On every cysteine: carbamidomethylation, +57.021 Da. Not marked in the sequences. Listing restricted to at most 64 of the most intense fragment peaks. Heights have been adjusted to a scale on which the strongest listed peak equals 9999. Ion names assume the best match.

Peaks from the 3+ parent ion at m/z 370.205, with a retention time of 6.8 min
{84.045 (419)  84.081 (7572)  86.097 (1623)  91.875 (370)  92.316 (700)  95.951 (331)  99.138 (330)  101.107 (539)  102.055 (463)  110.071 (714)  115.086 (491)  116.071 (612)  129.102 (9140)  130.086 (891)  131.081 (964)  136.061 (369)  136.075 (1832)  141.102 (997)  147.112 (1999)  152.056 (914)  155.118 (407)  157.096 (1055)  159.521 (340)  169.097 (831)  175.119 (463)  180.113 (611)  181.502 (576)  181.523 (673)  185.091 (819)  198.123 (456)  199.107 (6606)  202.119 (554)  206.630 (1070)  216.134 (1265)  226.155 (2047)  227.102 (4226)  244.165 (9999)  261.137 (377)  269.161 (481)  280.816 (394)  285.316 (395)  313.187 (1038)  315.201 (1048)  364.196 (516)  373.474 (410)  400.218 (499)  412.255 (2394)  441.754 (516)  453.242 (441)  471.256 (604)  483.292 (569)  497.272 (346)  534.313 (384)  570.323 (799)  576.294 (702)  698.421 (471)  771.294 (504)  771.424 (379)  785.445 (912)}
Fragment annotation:
m/z 147.11: y1 +K
m/z 244.17: y2 +P
m/z 315.20: y3 +A
m/z 412.26: y4 +P
m/z 206.63: y4^2
m/z 483.29: y5 +A
m/z 570.32: y6 +S
m/z 698.42: y7 +K
m/z 785.45: y8 +S
m/z 441.75: y9^2 +P
m/z 227.10: b2 +PE
m/z 129.10: y1-18
m/z 130.09: y1-17
m/z 226.16: y2-18
m/z 497.27: y10-18^2
m/z 261.14: b5-18^2
m/z 199.11: a2
m/z 364.20: p-18^3
m/z 141.10: internal-AP-28
m/z 157.10: internal-PS-28
m/z 169.10: internal-AP
m/z 185.09: internal-PS
m/z 198.12: internal-SK-18
m/z 216.13: internal-SK
m/z 313.19: internal-PSK
m/z 400.22: internal-PSKS
m/z 471.26: internal-PSKSA
m/z 84.05: Imm-E-18
m/z 84.08: Imm-K-17
m/z 101.11: Imm-K
m/z 102.06: Imm-E
Best match: PEPSKSAPAPK
Chance of being right: 0.99
Modifications: none
Formula: C49H81N13O16
Intensity explained: 78%
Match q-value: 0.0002
Order taken from the database: P1-E2

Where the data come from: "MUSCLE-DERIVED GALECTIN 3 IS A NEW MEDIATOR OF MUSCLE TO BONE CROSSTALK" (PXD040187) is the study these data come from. Organism: Mus musculus. The study asks whether galectin-3 released by differentiating or mechanically strained muscle cells acts as a myokine that impairs osteoblast differentiation. Proteomics covered secretomes of differentiating C2C12 myoblasts and lysates of MC-3T3 osteoblast progenitors differentiated for 0 or 3 days with or without recombinant galectin-3. The proteins were cleaved with trypsin. Run on Q Exactive.